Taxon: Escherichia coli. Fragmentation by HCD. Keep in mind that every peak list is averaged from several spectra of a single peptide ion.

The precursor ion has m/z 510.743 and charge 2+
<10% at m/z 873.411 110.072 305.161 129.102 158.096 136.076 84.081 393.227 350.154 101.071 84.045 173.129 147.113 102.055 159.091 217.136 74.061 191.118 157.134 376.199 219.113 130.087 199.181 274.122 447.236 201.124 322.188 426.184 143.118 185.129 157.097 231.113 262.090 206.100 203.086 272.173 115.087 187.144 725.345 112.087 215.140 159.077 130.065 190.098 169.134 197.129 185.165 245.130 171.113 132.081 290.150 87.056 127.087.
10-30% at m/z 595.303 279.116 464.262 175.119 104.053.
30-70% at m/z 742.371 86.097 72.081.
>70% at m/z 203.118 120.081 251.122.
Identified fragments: [(175.12, "y1 +R"), (322.19, "y2 +F"), (393.23, "y3 +A"), (464.26, "y4 +A"), (595.30, "y5 +M"), (742.37, "y6 +F"), (873.41, "y7 +M"), (279.12, "b2 +FM"), (426.18, "b3 +F"), (305.16, "y2-NH3"), (376.20, "y3-NH3"), (447.24, "y4-NH3"), (725.35, "y6-NH3"), (251.12, "a2"), (191.12, "internal AF-CO"), (203.09, "internal MA"), (219.11, "internal AF"), (274.12, "internal MAA"), (290.15, "internal AAF"), (350.15, "internal FMA"), (104.05, "immonium M"), (112.09, "immonium R-NH3"), (120.08, "immonium F")]
Assignment: FMFMAAFR (99%)
PTMs: none
Calculated mass: 1019.4721 Da
Source protein: Arginine N-succinyltransferase (astA, P0AE37)
Protein's organism: Escherichia coli